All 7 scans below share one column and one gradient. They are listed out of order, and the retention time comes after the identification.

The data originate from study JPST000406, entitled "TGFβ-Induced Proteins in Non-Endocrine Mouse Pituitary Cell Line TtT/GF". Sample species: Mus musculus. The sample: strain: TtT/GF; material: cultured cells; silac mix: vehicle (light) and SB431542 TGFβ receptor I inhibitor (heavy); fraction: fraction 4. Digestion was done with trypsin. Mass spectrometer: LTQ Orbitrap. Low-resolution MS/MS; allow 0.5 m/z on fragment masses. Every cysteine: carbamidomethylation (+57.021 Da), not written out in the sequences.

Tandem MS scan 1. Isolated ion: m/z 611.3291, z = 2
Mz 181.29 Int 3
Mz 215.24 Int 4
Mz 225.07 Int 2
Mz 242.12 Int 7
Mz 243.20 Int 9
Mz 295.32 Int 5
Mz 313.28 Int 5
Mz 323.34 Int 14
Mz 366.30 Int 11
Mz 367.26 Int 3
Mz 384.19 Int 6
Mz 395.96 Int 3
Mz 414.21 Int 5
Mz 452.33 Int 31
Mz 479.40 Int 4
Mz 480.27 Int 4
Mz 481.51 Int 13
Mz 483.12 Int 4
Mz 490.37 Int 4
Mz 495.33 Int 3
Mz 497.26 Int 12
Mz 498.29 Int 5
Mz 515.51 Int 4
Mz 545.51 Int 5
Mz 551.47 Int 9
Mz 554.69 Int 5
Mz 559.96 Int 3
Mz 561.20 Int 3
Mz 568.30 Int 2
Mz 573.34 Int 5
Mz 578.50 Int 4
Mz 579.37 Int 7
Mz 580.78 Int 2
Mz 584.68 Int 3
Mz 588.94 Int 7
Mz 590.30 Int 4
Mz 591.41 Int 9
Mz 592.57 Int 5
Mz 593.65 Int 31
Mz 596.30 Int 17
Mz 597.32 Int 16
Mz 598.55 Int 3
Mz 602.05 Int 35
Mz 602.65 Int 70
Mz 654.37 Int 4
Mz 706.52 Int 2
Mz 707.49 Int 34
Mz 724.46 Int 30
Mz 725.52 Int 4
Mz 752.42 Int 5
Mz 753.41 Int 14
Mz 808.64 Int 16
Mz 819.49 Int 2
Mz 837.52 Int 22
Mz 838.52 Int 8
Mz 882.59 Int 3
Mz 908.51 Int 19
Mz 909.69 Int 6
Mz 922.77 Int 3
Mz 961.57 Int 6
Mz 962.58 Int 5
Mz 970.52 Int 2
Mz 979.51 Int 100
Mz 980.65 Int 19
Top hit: LEGNTVGVEAAR[+6.0201] [99%]
Labelled peaks:
m/z 979.51: y10
m/z 602.65: prec-H2O++
m/z 707.49: y7
m/z 452.33: y4
m/z 980.65: y10 M+1
m/z 596.30: b6-H2O
m/z 808.64: y8
m/z 753.41: b8-NH3
m/z 323.34: y3
m/z 481.51: y10-H2O++
m/z 497.26: b5-H2O
m/z 591.41: y6-NH3
m/z 243.20: b2
m/z 551.47: y5
m/z 961.57: y10-H2O
m/z 414.21: b4
m/z 752.42: b8-H2O
m/z 215.24: a2
m/z 654.37: b7-NH3
m/z 515.51: b5
m/z 882.59: b9-NH3
m/z 181.29: y1
m/z 225.07: b2-H2O
m/z 970.52: b10
tR = 26.2 min

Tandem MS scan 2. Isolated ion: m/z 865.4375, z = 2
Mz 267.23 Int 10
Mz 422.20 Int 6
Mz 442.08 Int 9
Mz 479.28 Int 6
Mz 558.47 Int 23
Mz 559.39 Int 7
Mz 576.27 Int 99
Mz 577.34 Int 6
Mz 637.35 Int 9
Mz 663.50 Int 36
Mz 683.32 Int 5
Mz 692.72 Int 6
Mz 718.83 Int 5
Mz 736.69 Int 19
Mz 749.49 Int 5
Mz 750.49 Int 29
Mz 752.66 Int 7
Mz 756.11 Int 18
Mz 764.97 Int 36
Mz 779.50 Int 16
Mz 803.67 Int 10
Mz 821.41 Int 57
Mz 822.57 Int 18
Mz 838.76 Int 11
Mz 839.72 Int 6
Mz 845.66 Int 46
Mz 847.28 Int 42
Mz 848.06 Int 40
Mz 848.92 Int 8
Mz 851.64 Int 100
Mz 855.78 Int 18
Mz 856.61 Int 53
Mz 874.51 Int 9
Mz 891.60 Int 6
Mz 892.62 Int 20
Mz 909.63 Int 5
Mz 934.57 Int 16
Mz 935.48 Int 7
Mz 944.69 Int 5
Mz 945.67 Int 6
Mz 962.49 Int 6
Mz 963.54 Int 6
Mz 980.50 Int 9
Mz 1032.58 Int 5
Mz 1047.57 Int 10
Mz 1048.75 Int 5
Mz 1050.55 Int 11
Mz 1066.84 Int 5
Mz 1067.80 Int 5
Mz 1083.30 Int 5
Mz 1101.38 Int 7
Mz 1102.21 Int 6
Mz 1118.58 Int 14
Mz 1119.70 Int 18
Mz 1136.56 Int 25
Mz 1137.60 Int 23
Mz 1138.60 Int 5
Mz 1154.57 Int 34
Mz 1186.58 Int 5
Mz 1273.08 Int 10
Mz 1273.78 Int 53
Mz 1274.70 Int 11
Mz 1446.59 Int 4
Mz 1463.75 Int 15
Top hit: SNGPTPELLASSPPDNK[+6.0201] [99%]
Labelled peaks:
m/z 576.27: y5
m/z 821.41: y8
m/z 1273.78: y12
m/z 856.61: prec-H2O++
m/z 764.97: y15++
m/z 663.50: y6
m/z 1154.57: b12
m/z 750.49: y7
m/z 1136.56: b12-H2O
m/z 558.47: y5-H2O
m/z 892.62: b9-NH3
m/z 736.69: y14++
m/z 822.57: y8 M+1
m/z 756.11: y15-H2O++
m/z 934.57: y9
m/z 779.50: b8-NH3
m/z 1463.75: b15
m/z 1274.70: y12 M+1
m/z 1050.55: b11-NH3
m/z 267.23: y2
m/z 1047.57: y10
m/z 637.35: y12++
m/z 980.50: b10
m/z 935.48: y9 M+1
m/z 962.49: b10-H2O
m/z 891.60: b9-H2O
m/z 479.28: y4
m/z 577.34: y5 M+1
m/z 1067.80: b11
m/z 909.63: b9
m/z 1048.75: y10 M+1
m/z 683.32: b7
m/z 1446.59: b15-NH3
tR = 40.8 min

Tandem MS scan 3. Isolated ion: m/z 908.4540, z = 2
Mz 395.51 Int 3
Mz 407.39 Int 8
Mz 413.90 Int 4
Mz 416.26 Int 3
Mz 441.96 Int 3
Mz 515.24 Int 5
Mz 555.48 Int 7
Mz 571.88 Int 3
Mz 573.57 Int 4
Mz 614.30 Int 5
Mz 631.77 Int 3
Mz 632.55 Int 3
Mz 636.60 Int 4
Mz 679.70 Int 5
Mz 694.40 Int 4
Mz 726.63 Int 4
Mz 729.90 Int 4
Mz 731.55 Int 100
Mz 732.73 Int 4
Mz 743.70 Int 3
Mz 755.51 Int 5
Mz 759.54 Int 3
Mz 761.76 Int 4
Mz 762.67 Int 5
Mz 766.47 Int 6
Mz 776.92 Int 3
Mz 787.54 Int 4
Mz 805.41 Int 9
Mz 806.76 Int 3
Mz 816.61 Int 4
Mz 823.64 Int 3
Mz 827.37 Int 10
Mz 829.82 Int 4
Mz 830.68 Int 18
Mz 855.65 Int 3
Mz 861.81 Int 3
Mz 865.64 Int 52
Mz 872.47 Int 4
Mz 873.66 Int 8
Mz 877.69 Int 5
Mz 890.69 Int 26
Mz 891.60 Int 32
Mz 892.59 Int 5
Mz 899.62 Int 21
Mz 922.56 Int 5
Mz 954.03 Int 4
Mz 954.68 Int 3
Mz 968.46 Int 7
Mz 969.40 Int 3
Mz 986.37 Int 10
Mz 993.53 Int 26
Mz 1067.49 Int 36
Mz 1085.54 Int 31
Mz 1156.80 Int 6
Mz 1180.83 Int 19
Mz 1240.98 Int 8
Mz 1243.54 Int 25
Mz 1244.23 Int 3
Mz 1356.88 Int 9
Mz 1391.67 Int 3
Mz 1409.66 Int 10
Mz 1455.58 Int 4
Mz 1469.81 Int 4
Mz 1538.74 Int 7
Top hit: ECGLLSYYVPQVEPR[+6.0201] [99%]
Labelled peaks:
m/z 731.55: y6
m/z 1067.49: b9-H2O
m/z 1085.54: b9
m/z 993.53: y8
m/z 1243.54: y10
m/z 899.62: prec-H2O++
m/z 830.68: y7
m/z 1409.66: b12
m/z 986.37: b8
m/z 805.41: b7-H2O
m/z 1356.88: y11
m/z 407.39: y3
m/z 1538.74: b13
m/z 968.46: b8-H2O
m/z 555.48: b5-H2O
m/z 1156.80: y9
m/z 732.73: y6 M+1
m/z 1469.81: y12
m/z 969.40: b8-H2O M+1
m/z 1391.67: b12-H2O
tR = 71.9 min

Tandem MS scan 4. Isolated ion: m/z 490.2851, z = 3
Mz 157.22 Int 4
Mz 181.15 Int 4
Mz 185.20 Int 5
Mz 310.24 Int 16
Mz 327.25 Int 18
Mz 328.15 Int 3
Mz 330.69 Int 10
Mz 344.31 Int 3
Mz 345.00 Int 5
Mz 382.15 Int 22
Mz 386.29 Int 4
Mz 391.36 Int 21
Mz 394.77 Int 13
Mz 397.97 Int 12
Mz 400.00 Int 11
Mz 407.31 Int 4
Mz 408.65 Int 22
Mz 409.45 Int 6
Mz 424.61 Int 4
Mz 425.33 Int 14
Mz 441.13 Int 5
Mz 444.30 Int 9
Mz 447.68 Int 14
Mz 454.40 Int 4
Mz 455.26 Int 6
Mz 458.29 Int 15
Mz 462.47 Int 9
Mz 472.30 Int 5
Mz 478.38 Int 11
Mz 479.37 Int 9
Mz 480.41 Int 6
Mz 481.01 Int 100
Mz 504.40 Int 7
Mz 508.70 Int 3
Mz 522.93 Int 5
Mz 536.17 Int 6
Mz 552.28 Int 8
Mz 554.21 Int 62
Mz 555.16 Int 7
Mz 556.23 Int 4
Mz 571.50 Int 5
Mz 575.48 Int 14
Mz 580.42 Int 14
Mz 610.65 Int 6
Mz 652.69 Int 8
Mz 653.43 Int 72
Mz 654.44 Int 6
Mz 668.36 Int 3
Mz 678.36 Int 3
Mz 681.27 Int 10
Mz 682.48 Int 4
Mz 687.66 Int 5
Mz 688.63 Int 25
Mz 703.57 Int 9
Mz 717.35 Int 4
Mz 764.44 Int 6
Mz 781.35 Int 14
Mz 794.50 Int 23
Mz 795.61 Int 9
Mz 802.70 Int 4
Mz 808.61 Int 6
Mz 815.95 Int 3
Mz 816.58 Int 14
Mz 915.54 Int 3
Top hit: LK[+6.0201]DVLLQVEDER[+6.0201] [99%]
Labelled peaks:
m/z 653.43: y5
m/z 554.21: y4 or y9++
m/z 688.63: b6
m/z 391.36: y6++
m/z 327.25: y5++
m/z 310.24: y2
m/z 458.29: b8++
m/z 580.42: b10++
m/z 575.48: b5
m/z 781.35: y6
m/z 447.68: y7++
m/z 816.58: b7
m/z 425.33: y3
m/z 400.00: b7-H2O++
m/z 462.47: b4
m/z 444.30: b4-H2O
m/z 504.40: y8++
m/z 764.44: y6-NH3
m/z 654.44: y5 M+1
m/z 345.00: b6++
m/z 522.93: b9++
m/z 407.31: y3-H2O
m/z 181.15: y1
m/z 678.36: y11++
tR = 46.6 min

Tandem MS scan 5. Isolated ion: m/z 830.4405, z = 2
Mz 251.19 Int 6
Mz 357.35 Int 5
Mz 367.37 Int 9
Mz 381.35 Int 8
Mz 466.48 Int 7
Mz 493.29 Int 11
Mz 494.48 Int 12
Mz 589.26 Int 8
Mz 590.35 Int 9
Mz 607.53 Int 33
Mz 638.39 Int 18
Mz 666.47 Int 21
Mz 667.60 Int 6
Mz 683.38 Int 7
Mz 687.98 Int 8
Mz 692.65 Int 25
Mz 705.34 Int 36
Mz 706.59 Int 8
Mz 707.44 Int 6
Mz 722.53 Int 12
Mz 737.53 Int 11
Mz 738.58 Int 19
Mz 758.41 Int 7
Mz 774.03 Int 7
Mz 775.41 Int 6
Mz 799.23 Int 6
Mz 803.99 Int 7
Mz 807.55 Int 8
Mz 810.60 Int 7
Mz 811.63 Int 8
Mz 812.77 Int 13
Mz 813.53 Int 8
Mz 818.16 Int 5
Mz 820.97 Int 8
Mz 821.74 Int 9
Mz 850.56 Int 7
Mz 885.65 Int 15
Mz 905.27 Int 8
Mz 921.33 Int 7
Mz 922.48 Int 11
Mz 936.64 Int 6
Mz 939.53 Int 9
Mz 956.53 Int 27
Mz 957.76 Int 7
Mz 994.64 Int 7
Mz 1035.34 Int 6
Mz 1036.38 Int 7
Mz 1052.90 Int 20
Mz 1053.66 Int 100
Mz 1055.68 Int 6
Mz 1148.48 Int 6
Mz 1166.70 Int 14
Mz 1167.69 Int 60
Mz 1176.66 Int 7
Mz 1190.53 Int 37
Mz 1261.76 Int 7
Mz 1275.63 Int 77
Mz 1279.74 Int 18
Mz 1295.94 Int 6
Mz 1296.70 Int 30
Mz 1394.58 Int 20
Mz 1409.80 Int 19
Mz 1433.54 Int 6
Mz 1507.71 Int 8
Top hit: SYLENPAFMLLDLK[+6.0201] [99%]
Labelled peaks:
m/z 1053.66: y9
m/z 1167.69: y10
m/z 705.34: y12++
m/z 607.53: y5
m/z 1296.70: y11
m/z 956.53: y8
m/z 1394.58: b12
m/z 738.58: y6
m/z 1409.80: y12
m/z 1279.74: b11
m/z 885.65: y7
m/z 1166.70: b10
m/z 494.48: y4
m/z 922.48: b8
m/z 493.29: b4
m/z 939.53: y8-NH3
m/z 821.74: prec-H2O++
m/z 590.35: b5-NH3
m/z 381.35: y3
m/z 1507.71: b13
m/z 589.26: b5-H2O
m/z 758.41: b7-NH3
m/z 1261.76: b11-H2O
m/z 1036.38: b9-NH3
m/z 775.41: b7
m/z 251.19: b2
m/z 1148.48: b10-H2O
tR = 100.1 min

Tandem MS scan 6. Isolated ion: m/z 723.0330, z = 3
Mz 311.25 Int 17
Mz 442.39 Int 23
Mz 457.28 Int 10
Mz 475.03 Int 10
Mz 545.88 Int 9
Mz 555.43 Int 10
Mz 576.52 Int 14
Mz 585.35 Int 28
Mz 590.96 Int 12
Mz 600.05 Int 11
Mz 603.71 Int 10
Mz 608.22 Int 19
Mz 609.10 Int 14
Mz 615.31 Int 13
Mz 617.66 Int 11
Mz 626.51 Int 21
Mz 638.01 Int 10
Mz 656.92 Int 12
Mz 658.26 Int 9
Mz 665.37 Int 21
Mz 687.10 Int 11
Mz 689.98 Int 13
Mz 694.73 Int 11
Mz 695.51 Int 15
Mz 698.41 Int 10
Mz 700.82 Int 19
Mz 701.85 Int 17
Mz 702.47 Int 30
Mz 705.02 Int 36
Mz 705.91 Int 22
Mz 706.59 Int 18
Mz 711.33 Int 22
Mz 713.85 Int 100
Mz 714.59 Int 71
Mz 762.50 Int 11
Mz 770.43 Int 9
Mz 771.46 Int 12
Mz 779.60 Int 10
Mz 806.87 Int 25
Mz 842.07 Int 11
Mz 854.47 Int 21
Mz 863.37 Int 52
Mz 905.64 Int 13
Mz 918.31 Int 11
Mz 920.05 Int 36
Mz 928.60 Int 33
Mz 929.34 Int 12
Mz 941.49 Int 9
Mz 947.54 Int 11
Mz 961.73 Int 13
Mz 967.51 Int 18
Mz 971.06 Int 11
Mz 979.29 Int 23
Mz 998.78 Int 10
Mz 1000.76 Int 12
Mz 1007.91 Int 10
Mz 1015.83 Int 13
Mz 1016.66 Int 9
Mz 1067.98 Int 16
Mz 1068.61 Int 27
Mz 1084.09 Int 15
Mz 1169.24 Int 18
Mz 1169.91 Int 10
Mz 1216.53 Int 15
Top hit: K[+6.0201]ADCTITMADSDLLALMTGK[+6.0201] [99%]
Labelled peaks:
m/z 714.59: b13++
m/z 863.37: b16++
m/z 920.05: b17-H2O++
m/z 928.60: b17++
m/z 585.35: y11++
m/z 806.87: b15++
m/z 442.39: y4
m/z 626.51: y6
m/z 967.51: y9
m/z 311.25: y3
m/z 695.51: b6
m/z 771.46: b14++
m/z 555.43: y5
m/z 658.26: b12++
tR = 87.9 min

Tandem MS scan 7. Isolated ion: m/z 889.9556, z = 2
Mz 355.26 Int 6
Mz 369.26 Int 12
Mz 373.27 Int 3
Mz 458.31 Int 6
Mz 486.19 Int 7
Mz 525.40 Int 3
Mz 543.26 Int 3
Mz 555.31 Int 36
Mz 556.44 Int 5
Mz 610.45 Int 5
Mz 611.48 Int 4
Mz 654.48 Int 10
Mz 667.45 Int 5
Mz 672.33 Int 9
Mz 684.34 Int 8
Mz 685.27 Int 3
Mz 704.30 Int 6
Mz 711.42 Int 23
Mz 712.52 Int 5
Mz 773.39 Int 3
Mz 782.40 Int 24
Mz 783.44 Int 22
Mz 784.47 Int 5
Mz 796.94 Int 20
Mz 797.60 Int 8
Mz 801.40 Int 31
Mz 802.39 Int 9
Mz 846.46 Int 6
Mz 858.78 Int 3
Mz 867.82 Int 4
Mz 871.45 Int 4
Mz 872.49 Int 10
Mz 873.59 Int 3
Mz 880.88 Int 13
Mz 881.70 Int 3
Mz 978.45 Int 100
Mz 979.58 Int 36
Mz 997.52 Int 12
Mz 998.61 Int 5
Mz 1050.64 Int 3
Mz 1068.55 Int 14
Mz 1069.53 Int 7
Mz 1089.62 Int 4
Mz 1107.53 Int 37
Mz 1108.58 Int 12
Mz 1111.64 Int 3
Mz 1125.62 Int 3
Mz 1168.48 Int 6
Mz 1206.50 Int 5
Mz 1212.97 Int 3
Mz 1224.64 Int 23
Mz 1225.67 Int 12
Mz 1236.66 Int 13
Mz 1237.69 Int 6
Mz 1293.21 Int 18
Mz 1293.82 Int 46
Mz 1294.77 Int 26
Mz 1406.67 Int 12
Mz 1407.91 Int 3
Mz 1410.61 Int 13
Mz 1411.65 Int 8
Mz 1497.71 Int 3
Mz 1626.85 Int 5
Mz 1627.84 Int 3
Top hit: VSWLGEEPVAGVWSEK[+6.0201] [99%]
Labelled peaks:
m/z 978.45: y9
m/z 1293.82: y12
m/z 1107.53: y10
m/z 555.31: y4
m/z 979.58: y9 M+1
m/z 801.40: b7
m/z 1294.77: y12 M+1
m/z 782.40: y7
m/z 1224.64: b12
m/z 711.42: y6
m/z 796.94: y14++
m/z 1068.55: b10
m/z 880.88: prec-H2O++
m/z 1236.66: y11
m/z 1410.61: b13
m/z 1108.58: y10 M+1
m/z 1225.67: b12 M+1
m/z 997.52: b9
m/z 369.26: y3
m/z 1406.67: y13
m/z 654.48: y5 or b6-H2O
m/z 802.39: b7 M+1
m/z 672.33: b6
m/z 1411.65: b13 M+1
m/z 486.19: b4
m/z 1069.53: b10 M+1
m/z 458.31: a4
m/z 1237.69: y11 M+1
m/z 355.26: b3-H2O
m/z 1626.85: b15
m/z 556.44: y4 M+1
m/z 998.61: b9 M+1
m/z 712.52: y6 M+1
m/z 1089.62: y10-H2O
m/z 1050.64: b10-H2O
m/z 543.26: b5
m/z 773.39: a7
m/z 525.40: b5-H2O
m/z 373.27: b3
m/z 1497.71: b14
m/z 1125.62: b11
m/z 1627.84: b15 M+1
tR = 74.5 min